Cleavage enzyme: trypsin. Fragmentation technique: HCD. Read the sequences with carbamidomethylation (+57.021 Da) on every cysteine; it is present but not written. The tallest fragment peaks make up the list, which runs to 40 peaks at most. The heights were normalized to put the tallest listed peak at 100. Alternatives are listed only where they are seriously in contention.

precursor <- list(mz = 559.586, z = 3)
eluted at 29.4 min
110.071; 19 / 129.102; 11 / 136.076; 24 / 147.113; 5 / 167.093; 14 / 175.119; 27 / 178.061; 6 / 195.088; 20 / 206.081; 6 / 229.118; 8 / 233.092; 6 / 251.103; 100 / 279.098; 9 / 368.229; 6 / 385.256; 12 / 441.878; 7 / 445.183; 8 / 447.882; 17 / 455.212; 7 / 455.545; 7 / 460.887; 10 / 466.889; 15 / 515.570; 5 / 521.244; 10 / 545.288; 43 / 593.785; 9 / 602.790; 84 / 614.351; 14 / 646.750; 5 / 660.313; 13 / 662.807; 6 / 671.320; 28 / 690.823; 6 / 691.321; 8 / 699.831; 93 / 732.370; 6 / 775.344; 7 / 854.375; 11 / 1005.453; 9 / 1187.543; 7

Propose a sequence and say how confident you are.
DYGHSSVRDDCPLR
Confidence in the match: almost certain

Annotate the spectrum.
- a2+, 251.103
- y12++, 699.831
- y10++, 602.790
- y4+, 545.288
- y11++, 671.320
- y1+, 175.119
- immonium Y, 136.076
- GH internal, 195.088
- immonium H, 110.071
- y11+++, 447.882
- y12+++, 466.889
- GH-CO internal, 167.093
- y5+, 660.313
- y3+, 385.256
- y13+++, 521.244
- y10-H2O++, 593.785
- b2+, 279.098
- y12-NH3++, 691.321
- YGHS internal, 445.183
- y10-NH3+, 1187.543
- y6+, 775.344
- y12-H2O++, 690.823
- y11-NH3++, 662.807
- y3-NH3+, 368.229
- b11++, 646.750